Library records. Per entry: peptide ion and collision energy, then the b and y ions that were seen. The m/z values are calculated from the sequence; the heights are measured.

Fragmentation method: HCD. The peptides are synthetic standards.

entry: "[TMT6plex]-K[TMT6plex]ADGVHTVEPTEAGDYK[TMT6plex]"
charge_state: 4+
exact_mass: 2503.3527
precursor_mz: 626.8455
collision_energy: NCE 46
peak_list:
  - [465.295, 999, "b5^2"]
  - [533.824, 529, "b6^2"]
  - [539.339, 509, "y2"]
  - [387.250, 440, "b3^2"]
  - [415.760, 430, "b4^2"]
  - [376.276, 410, "y1"]
  - [711.387, 230, "y4"]
  - [389.901, 180, "b7^3"]
  - [356.219, 170, "b6^3"]
  - [929.582, 160, "b5"]
  - [773.492, 140, "b3"]
  - [782.425, 130, "y5"]
  - [830.514, 130, "b4"]
  - [584.348, 120, "b7^2"]
  - [654.366, 90, "y3"]
  - [587.428, 50, "b1"]
  - [698.403, 50, "b9^2"]
  - [911.467, 50, "y6"]
  - [633.882, 30, "b8^2"]
  - [1012.515, 30, "y7"]
  - [465.938, 20, "b9^3"]
  - [658.465, 20, "b2"]
  - [1109.568, 20, "y8"]
  - [270.173, 10, "y2^2"]
  - [294.218, 10, "b1^2"]
  - [329.736, 10, "b2^2"]
  - [422.924, 10, "b8^3"]
  - [498.289, 10, "b10^3"]
  - [710.369, 10, "b16^3"]
  - [1066.641, 10, "b6"]

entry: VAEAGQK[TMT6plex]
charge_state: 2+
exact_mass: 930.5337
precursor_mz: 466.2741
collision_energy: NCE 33
peak_list:
  - [561.356, 999, "y3"]
  - [376.276, 829, "y1"]
  - [632.393, 749, "y4"]
  - [171.113, 649, "b2"]
  - [300.155, 330, "b3"]
  - [504.334, 240, "y2"]
  - [761.435, 230, "y5"]
  - [371.193, 70, "b4"]

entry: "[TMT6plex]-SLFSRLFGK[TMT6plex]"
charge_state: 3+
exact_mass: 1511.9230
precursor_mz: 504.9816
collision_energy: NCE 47
peak_list:
  - [433.297, 999, "y2"]
  - [430.286, 929, "b2"]
  - [580.366, 709, "y3"]
  - [577.355, 589, "b3"]
  - [317.202, 529, "b1"]
  - [376.276, 320, "y1"]
  - [693.450, 250, "y4"]
  - [664.387, 220, "b4"]
  - [410.748, 170, "b5^2"]
  - [542.329, 60, "y7^2"]
  - [598.871, 60, "y8^2"]
  - [468.795, 40, "y6^2"]
  - [569.335, 40, "b8^2"]

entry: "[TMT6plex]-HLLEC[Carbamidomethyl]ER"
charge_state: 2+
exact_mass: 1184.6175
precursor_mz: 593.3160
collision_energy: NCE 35
peak_list:
  - [593.235, 999, "y4"]
  - [175.119, 879, "y1"]
  - [819.403, 569, "y6"]
  - [367.229, 539, "b1"]
  - [480.313, 420, "b2"]
  - [722.440, 410, "b4"]
  - [464.192, 370, "y3"]
  - [706.319, 290, "y5"]
  - [1011.513, 230, "b6"]
  - [304.162, 100, "y2"]
  - [361.724, 90, "b4^2"]
  - [441.739, 90, "b5^2"]
  - [882.471, 90, "b5"]